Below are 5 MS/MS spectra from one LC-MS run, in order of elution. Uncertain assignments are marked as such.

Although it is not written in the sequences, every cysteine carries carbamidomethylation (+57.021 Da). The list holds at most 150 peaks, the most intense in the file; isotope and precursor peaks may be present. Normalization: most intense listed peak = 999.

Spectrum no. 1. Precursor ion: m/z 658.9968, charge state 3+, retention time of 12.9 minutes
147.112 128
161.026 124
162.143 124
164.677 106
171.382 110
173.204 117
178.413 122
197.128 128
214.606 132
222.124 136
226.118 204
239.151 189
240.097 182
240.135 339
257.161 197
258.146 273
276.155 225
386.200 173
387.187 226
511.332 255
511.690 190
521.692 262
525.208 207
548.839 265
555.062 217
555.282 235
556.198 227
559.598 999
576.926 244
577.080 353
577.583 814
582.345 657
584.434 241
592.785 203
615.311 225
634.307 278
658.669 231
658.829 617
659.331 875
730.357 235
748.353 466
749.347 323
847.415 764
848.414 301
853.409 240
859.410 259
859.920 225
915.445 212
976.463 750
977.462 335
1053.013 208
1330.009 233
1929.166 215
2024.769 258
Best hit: KQIEQENKEVNTEQEK picked at isotope +1
Est. probability: 0.90
Fragment matches: 147.112 = y1+, 276.155 = y2+, 634.307 = y5+, 748.353 = y6+, 847.415 = y7+, 976.463 = y8+, 859.410 = y14++, 257.161 = b2+, 258.146 = y2-H2O+, 386.200 = y3-H2O+, 387.187 = y3-NH3+, 239.151 = b2-H2O+, 240.135 = b2-NH3+, 853.409 = b7-NH3+, 555.282 = b9-H2O++, 658.669 = precursor+++, 848.414 = y7+ isotope, 977.462 = y8+ isotope

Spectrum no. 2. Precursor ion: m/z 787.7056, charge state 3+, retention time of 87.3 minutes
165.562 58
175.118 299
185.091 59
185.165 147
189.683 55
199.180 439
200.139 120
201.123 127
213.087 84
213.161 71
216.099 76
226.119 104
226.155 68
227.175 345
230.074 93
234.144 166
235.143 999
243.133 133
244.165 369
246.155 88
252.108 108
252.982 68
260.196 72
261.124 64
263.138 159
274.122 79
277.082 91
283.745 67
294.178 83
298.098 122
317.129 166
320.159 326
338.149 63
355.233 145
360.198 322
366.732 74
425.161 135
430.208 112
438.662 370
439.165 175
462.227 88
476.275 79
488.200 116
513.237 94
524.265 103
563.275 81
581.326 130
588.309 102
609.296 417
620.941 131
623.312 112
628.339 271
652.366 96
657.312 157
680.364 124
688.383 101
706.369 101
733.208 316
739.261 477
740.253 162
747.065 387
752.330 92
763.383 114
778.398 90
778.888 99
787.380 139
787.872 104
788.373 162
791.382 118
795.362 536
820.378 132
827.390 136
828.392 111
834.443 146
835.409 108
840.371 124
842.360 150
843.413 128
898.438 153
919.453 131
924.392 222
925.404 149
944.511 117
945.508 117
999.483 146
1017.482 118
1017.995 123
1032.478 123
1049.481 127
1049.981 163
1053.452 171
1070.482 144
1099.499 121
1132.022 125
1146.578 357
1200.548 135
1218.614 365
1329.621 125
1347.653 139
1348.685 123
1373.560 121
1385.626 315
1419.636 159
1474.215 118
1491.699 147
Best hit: VYGVCLIHCTGTTAGFM[Oxidation]ESLK picked at isotope +1
Est. probability: 0.75
Fragment matches: 260.196 = y2+, 476.275 = y4+, 623.312 = y5+, 827.390 = y7+, 898.438 = y8+, 999.483 = y9+, 1049.481 = y19++, 263.138 = b2+, 320.159 = b3+, 235.143 = a2+, 828.392 = y7+ isotope, 1049.981 = y19++ isotope

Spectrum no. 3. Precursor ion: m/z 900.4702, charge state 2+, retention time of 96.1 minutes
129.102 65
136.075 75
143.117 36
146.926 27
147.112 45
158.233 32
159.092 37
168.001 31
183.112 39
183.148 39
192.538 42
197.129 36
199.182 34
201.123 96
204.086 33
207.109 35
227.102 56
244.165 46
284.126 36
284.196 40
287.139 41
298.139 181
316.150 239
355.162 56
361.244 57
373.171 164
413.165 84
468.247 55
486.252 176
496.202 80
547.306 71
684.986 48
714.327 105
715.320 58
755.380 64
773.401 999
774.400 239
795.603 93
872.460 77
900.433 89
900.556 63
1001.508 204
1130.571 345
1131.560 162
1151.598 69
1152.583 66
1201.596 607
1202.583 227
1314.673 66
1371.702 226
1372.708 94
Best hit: none found

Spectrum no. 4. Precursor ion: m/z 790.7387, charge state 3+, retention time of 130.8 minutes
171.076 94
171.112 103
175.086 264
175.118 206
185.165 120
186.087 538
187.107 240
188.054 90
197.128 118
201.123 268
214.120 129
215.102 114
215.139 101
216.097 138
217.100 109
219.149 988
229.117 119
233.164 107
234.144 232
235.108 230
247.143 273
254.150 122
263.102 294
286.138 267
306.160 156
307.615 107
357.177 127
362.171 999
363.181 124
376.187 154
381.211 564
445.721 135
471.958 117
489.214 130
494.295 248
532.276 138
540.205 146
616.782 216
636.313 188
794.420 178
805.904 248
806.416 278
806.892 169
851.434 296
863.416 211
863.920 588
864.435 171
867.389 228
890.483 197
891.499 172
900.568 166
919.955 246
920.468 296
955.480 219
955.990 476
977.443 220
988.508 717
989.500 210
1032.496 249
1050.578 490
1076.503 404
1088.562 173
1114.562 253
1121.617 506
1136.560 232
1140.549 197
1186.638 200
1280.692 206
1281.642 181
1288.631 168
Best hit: VFDVALN[Deamidated]GEHTVVHELDIFSK
Est. probability: 0.98
Fragment matches: 234.144 = y2+, 381.211 = y3+, 494.295 = y4+, 851.434 = y7+, 988.508 = y8+, 1186.638 = y10+, 805.904 = y14++, 863.416 = y15++, 919.955 = y16++, 955.480 = y17++, 247.143 = b2+, 362.171 = b3+, 532.276 = b5+, 219.149 = a2+, 286.138 = internal DVA, 357.177 = internal ALN[Deamidated]G, 376.187 = internal DIF, 955.990 = y17++ isotope

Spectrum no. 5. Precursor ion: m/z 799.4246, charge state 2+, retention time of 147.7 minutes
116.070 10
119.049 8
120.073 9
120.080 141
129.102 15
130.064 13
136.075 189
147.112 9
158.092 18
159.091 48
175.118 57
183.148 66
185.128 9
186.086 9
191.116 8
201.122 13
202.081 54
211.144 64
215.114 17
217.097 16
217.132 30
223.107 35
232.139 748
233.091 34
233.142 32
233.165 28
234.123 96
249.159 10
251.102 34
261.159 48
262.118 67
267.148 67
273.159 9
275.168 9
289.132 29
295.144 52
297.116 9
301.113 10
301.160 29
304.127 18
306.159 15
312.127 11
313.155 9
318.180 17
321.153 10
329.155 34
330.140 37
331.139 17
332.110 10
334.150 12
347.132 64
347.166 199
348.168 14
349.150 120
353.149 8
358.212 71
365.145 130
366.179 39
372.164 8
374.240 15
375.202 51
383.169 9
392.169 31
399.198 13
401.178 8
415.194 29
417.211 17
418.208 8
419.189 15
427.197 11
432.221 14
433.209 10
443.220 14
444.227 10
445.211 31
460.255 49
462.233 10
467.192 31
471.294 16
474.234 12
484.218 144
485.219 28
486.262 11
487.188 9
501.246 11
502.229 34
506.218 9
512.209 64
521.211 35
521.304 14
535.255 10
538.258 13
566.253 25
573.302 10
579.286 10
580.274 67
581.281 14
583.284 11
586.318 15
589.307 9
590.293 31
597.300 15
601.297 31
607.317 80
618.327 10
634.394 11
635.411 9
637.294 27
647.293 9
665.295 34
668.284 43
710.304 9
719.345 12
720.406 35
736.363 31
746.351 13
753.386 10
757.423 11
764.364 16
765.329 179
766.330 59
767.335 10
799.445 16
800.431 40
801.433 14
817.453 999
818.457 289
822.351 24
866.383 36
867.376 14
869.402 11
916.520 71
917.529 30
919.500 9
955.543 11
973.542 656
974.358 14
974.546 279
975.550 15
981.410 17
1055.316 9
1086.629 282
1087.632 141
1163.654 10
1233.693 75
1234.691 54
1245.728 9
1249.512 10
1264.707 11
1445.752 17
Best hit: YSNFLGVPIFLN[Deamidated]GR
Est. probability: 0.99
Fragment matches: 175.118 = y1+, 232.139 = y2+, 347.166 = y3+, 460.255 = y4+, 607.317 = y5+, 720.406 = y6+, 817.453 = y7+, 916.520 = y8+, 973.542 = y9+, 1086.629 = y10+, 1233.693 = y11+, 251.102 = b2+, 365.145 = b3+, 512.209 = b4+, 158.092 = y1-NH3+, 215.114 = y2-NH3+, 329.155 = y3-H2O+, 330.140 = y3-NH3+, 443.220 = y4-NH3+, 590.293 = y5-NH3+, 233.091 = b2-H2O+, 347.132 = b3-H2O+, 665.295 = b6-NH3+, 764.364 = b7-NH3+, 223.107 = a2+, 484.218 = a4+, 183.148 = internal PI-CO, 202.081 = internal SN, 211.144 = internal PI, 233.165 = internal FL-CO, 234.123 = internal NF-CO, 261.159 = internal FL, 262.118 = internal NF, 318.180 = internal FLG, 331.139 = internal SNF-H2O, 349.150 = internal SNF, 358.212 = internal PIF, 374.240 = internal IFL, 375.202 = internal NFL, 432.221 = internal NFLG, 433.209 = internal FLN[Deamidated]G, 462.233 = internal SNFL, 471.294 = internal PIFL, 586.318 = internal PIFLN[Deamidated], 120.080 = Imm-F, 136.075 = Imm-Y, 233.142 = y2+ isotope, 348.168 = y3+ isotope, 485.219 = a4+ isotope, 818.457 = y7+ isotope, 917.529 = y8+ isotope, 974.546 = y9+ isotope, 975.550 = y9+ 2nd isotope, 1087.632 = y10+ isotope, 1234.691 = y11+ isotope

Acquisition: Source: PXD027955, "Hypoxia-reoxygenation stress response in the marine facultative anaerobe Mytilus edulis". In terms of species, the sample is from Mytilus edulis. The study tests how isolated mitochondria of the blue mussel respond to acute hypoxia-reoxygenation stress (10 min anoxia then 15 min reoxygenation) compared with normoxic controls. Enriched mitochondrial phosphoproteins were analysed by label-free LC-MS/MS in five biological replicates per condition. The sample: material: digestive gland mitochondria; extract: phosphoprotein enrichment; treatment: normoxic control. The peptides result from digestion with trypsin. The instrument used was Q Exactive.